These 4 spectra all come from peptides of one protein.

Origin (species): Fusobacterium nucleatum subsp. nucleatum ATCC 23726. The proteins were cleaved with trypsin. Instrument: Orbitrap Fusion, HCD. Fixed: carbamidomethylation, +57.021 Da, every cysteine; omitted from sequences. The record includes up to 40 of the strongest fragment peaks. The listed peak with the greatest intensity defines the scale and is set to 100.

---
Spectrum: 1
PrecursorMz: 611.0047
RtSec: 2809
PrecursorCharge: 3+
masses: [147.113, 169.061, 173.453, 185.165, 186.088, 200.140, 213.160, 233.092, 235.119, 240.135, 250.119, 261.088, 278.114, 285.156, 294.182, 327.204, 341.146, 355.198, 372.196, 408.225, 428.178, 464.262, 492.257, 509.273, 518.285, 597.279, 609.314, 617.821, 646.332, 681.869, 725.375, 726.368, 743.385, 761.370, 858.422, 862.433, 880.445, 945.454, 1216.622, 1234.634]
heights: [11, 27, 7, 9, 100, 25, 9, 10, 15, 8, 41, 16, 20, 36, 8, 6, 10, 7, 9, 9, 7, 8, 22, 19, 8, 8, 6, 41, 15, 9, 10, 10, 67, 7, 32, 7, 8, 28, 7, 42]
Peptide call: GQVLAKPGSIHPHTNFK
Reliability: 99%
Next best: none in contention
What each peak is: y1 = 147.113; y2 = 294.182; y3 = 408.225; y4 = 509.273; y5 = 646.332; y6 = 743.385; y6 2+ = 372.196; y7 = 880.445; y11 = 1234.634; y11 2+ = 617.821; y12 2+ = 681.869; b2 = 186.088; b3 = 285.156; y6-H2O = 725.375; y7-H2O = 862.433; y11-H2O = 1216.622; y11-NH3 2+ = 609.314; b2-NH3 = 169.061; internal-VL-CO = 185.165; internal-AK = 200.140; internal-VL = 213.160; internal-HP = 235.119; internal-PGSI = 355.198; internal-PGSIH = 492.257; internal-PHTNF = 597.279
Likely also present: NYSPNEIEEK (2+), giving b2 = 278.114; y4 = 518.285; y6 = 761.370; y7 = 858.422; y8 = 945.454

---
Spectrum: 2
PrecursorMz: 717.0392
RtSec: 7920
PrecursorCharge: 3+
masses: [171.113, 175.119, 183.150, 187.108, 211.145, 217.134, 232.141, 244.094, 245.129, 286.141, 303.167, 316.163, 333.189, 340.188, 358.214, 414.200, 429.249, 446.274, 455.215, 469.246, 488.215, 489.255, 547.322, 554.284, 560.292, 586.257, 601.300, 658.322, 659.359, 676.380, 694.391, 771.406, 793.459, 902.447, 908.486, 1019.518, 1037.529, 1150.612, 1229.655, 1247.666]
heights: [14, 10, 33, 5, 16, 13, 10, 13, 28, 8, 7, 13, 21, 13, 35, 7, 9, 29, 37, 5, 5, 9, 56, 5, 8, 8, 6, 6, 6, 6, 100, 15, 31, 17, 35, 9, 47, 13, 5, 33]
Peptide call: AVDQPFLMPIEDVFTITGR
Reliability: 99%
Next best: none in contention
What each peak is: y1 = 175.119; y2 = 232.141; y3 = 333.189; y4 = 446.274; y5 = 547.322; y6 = 694.391; y7 = 793.459; y8 = 908.486; y9 = 1037.529; y10 = 1150.612; y11 = 1247.666; b2 = 171.113; b3 = 286.141; b4 = 414.200; b6 = 658.322; b7 = 771.406; b8 = 902.447; y3-NH3 = 316.163; y4-NH3 = 429.249; y6-H2O = 676.380; y9-H2O = 1019.518; y11-H2O = 1229.655; internal-PI-CO = 183.150; internal-PI = 211.145; internal-PF-CO = 217.134; internal-DQ = 244.094; internal-PF = 245.129; internal-PIE = 340.188; internal-PFL = 358.214; internal-PIED = 455.215; internal-DQPF = 488.215; internal-PFLM = 489.255; internal-PIEDV = 554.284

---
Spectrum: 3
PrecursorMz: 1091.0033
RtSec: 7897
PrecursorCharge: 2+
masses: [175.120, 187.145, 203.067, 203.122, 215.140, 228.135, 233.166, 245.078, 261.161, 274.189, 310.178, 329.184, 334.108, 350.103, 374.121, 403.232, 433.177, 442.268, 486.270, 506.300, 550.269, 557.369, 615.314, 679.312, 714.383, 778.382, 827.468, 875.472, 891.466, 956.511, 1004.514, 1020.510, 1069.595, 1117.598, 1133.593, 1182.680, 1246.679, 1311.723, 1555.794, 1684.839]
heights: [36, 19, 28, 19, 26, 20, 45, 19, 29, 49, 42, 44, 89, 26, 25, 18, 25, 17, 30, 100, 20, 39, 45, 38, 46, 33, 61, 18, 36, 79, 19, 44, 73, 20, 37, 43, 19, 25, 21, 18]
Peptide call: SDMVEDEELLELVEM[+15.9949]EVR
Reliability: 99%
Next best: none in contention
What each peak is: y1 = 175.120; y2 = 274.189; y3 = 403.232; y4 = 550.269; y5 = 679.312; y6 = 778.382; y7 = 891.466; y8 = 1020.510; y9 = 1133.593; y10 = 1246.679; b2 = 203.067; b3 = 334.108; b4 = 433.177; y4-CH4SO = 486.270; y5-CH4SO = 615.314; y6-CH4SO = 714.383; y7-CH4SO = 827.468; y8-CH4SO = 956.511; y9-CH4SO = 1069.595; y10-CH4SO = 1182.680; y11-CH4SO = 1311.723; y13-CH4SO = 1555.794; y14-CH4SO = 1684.839; internal-EDE = 374.121

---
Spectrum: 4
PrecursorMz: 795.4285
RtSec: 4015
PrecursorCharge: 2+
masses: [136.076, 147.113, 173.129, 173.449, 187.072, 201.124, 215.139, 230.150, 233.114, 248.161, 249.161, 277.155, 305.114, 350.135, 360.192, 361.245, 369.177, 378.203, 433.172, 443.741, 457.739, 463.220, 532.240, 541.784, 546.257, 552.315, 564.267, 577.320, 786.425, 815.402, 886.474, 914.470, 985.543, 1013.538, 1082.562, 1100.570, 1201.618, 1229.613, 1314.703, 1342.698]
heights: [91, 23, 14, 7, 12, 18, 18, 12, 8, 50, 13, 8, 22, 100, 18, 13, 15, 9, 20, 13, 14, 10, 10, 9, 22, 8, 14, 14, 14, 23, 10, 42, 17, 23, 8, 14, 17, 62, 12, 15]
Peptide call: EGGRTVASGVVSEITK
Reliability: 98%
Next best: none in contention
What each peak is: y1 = 147.113; y2 = 248.161; y3 = 361.245; y5 = 577.320; b2 = 187.072; b9 = 815.402; b10 = 914.470; b10 2+ = 457.739; b11 = 1013.538; b12 = 1100.570; b13 = 1229.613; b14 = 1342.698; y2-H2O = 230.150; b12-H2O = 1082.562; b12-H2O 2+ = 541.784; a10 = 886.474; a11 = 985.543; a13 = 1201.618; a14 = 1314.703; precursor-H2O 2+ = 786.425; internal-TV-CO = 173.129; internal-TV = 201.124; internal-IT = 215.139

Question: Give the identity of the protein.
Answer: Elongation factor Tu (tuf, Q8R603).

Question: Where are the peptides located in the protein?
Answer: SDMVEDEELLELVEMEVR (138-155), AVDQPFLMPIEDVFTITGR (206-224), GQVLAKPGSIHPHTNFK (290-306), EGGRTVASGVVSEITK (379-394).

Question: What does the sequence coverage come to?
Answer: They cover 70 of 394 residues (18%).